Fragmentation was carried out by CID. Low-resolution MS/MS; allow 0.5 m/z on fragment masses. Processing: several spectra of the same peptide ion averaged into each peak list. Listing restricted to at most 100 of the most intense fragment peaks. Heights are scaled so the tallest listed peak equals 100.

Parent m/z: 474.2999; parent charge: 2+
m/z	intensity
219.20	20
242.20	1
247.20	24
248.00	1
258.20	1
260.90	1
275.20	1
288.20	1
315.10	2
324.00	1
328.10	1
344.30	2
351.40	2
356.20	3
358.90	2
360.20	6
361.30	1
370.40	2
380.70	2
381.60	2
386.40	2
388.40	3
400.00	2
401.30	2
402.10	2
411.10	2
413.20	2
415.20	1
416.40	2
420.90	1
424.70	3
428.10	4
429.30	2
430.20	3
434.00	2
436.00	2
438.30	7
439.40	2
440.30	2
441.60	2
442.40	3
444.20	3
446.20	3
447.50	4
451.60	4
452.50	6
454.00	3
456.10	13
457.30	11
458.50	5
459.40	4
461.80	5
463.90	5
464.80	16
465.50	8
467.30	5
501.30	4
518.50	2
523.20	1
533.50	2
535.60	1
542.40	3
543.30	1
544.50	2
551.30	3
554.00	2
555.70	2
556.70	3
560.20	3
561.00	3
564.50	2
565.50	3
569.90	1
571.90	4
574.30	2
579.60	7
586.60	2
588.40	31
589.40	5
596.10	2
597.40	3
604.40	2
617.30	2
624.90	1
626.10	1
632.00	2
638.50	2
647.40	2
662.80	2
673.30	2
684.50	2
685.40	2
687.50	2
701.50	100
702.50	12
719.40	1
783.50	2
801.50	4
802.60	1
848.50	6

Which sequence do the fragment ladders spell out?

Precursor (2+) at m/z 474.2999: neutral mass 946.585 Da.

From a start of water plus a proton (19.018), the y ions read from the C-terminal end:
y ion 388.40: +369.38 = a gap, not read here
y ion 501.30: +112.90 = L/I
y ion 588.40: +87.10 = S
y ion 701.50: +113.10 = L/I
y ion 848.50: +147.00 = F
How far from the last y ion to MH+? 99.09 = V

b series (read from the N-terminus; start 1.007, a proton):
b2 247.20: +246.19 = possibly D + M, or F + V, or M(+15.99) + V (order not shown)
b3 360.20: +113.00 = L/I
b ion 801.50: +441.30 = a gap, not read here
Subtracting water and the last b ion from MH+: 128.08 = K/Q

Between the cleavages of b 801.50 and y 388.40, by the precursor mass: 241.30 = possibly K/Q + L/I (order not shown)

What the steps support is VFLSL[241.30](K/Q); they leave the rest open. Leu and Ile weigh the same, so both are written L.

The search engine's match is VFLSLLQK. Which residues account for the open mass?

241.30 = LQ (calculated 241.143)
Peptide mass: 946.585 Da (calculated).

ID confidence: confident
Fragment ions:
* 219.20 = a2
* 247.20 = b2
* 360.20 = b3
* 361.30 = b3 isotope
* 388.40 = y3
* 464.80 = precursor-18^2
* 501.30 = y4
* 542.40 = b5-18
* 588.40 = y5
* 589.40 = y5 isotope
* 701.50 = y6
* 702.50 = y6 isotope
* 801.50 = b7
* 802.60 = b7 isotope
* 848.50 = y7